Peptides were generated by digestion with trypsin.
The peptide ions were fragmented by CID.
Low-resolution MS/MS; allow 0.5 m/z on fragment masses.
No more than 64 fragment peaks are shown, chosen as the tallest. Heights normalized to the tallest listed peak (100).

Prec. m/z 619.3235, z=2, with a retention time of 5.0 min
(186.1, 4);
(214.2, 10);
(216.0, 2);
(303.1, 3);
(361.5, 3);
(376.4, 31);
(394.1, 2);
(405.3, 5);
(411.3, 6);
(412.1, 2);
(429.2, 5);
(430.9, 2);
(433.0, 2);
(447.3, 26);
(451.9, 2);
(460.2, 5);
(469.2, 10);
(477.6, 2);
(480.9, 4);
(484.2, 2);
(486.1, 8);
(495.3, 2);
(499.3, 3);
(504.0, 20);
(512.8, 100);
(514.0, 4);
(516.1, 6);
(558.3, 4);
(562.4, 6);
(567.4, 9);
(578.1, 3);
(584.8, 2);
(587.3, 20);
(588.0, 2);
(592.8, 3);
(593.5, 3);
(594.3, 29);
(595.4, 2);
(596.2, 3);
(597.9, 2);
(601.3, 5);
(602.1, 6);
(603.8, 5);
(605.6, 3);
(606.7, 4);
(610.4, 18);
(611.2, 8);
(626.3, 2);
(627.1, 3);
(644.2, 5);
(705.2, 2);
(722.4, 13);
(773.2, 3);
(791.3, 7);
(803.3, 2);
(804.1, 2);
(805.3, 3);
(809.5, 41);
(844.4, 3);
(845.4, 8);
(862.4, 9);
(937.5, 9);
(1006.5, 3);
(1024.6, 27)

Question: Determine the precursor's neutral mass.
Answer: 1236.632 Da [(m/z − 1.00728) × 2].

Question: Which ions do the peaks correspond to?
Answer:
y7²⁺ 512.8
y5 809.5
y1 376.4
y3 594.3
y7 1024.6
y2 447.3
y7-H2O²⁺ 504.0
precursor-H2O²⁺ 610.4
y4 722.4
b2 214.2
y6²⁺ 469.2
y6 937.5
b8 862.4
b8-NH3 845.4
b7 791.3
y8²⁺ 562.4
b4-H2O 411.3
b6 644.2
y5²⁺ 405.3
b4 429.2
a2 186.1
y7-H2O 1006.5
b8-H2O 844.4
b5-NH3 499.3
b6-H2O 626.3
y3+i 595.4
b4-H2O+i 412.1

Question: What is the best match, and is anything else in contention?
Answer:
1. NVSQSQM(+15.99)AK(+229.16)	0.99

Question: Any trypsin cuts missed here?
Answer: None.

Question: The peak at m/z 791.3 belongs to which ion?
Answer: m/z 791.3 corresponds to b7, i.e. the first 7 residues (NVSQSQM), charge 1+.